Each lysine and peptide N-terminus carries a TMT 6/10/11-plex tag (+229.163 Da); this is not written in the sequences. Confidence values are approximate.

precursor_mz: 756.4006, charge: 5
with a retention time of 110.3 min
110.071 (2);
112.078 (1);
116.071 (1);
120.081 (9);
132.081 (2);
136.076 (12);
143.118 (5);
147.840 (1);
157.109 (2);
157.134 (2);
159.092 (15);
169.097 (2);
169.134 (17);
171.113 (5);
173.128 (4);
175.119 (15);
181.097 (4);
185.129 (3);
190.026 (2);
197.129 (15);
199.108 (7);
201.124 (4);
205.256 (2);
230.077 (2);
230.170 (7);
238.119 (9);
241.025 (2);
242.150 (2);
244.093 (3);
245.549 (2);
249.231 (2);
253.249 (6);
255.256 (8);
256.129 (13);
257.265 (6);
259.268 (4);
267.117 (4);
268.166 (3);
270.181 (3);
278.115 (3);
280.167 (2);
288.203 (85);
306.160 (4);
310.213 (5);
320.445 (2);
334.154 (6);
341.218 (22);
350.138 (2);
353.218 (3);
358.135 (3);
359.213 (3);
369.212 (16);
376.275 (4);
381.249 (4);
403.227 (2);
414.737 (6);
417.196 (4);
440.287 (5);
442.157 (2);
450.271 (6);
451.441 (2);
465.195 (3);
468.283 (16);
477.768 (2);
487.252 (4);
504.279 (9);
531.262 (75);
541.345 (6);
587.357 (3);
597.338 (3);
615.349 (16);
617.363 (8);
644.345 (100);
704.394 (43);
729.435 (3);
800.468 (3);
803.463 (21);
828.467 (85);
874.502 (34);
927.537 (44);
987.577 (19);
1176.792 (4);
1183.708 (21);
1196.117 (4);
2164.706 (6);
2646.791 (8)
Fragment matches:
175.119 → y1
288.203 → y2
403.227 → y3
504.279 → y4
617.363 → y5
704.394 → y6
803.463 → y7
874.502 → y8
987.577 → y9
1183.708 → y11
359.213 → b1
531.262 → b3
644.345 → b4
828.467 → b6
927.537 → b7
157.109 → y1-18
487.252 → y4-17
800.468 → a6
143.118 → internal-AV-28
157.134 → internal-IA-28
169.134 → internal-VP-28
171.113 → internal-AV
173.128 → internal-SL-28
181.097 → internal-PT-18
185.129 → internal-IA
197.129 → internal-VP
199.108 → internal-PT
201.124 → internal-SL
230.077 → internal-ND
238.119 → internal-PTG-18
244.093 → internal-DQ
256.129 → internal-PTG
268.166 → internal-AVP
270.181 → internal-GIV
278.115 → internal-YN
306.160 → internal-FW-28
310.213 → internal-PVI
334.154 → internal-FW
358.135 → internal-NDQ
369.212 → internal-AVPT
381.249 → internal-IAVP
417.196 → internal-SLTD
465.195 → internal-FWM
468.283 → internal-PTGIV
615.349 → internal-PTGIVF
120.081 → imm(F)
136.076 → imm(Y)
159.092 → imm(W)
230.170 → cleaved tag
Interpretation: EGDIIAVPTGIVFWMYNDQDTPVIAVSLTDIR (probable, 90%)
Modifications: only the fixed ones | Formula: C169[13C]4H270N39[15N]O52S | Cleavages seen: 15 of 31 | Precursor neutral mass: 3776.967 Da | Residues the ladder does not order: G2-D3, I5-A6, P8-T21, P22-V23

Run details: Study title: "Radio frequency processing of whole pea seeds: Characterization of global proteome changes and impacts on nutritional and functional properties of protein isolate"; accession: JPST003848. The sample was taken from Lathyrus oleraceus subsp. oleraceus. Sample conditions: material: seed protein isolate. Peptides were produced with trypsin as the protease. Instrument of acquisition: Q Exactive.